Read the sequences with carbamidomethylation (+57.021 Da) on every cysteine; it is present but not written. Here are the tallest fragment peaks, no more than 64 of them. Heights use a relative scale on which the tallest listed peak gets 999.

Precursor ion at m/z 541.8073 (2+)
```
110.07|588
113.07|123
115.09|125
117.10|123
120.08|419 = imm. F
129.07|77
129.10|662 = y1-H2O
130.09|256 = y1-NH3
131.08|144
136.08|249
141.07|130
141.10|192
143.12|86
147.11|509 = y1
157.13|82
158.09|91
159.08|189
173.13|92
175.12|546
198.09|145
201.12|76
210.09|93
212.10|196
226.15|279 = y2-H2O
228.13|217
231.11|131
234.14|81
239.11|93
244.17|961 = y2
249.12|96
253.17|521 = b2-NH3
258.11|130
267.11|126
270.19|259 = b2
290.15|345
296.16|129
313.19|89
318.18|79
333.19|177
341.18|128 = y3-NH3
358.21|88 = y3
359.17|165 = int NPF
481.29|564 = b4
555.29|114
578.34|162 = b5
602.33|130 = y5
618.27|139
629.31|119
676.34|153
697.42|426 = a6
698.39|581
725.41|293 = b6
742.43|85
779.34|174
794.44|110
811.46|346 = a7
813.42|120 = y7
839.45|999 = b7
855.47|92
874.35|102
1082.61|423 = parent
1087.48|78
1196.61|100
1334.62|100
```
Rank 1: LRPNPFNPK (confidence 99%)
Error: -3.0 ppm | Share of listed intensity explained: 52% | Cleavages seen: 6 of 8 | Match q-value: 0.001

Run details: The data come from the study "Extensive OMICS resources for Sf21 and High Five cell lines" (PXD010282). Species listed for the study: Spodoptera frugiperda and Trichoplusia ni. Experimental condition: strain: Sf21; material: cells; extract: tryptic peptides, high pH reversed-phase prefractionated; method: MaxQuant Andromeda peak list, HCD FTMS. Enzyme: trypsin. These are deconvoluted peaks, so an ion of higher charge, the precursor included, can appear at its 1+ m/z.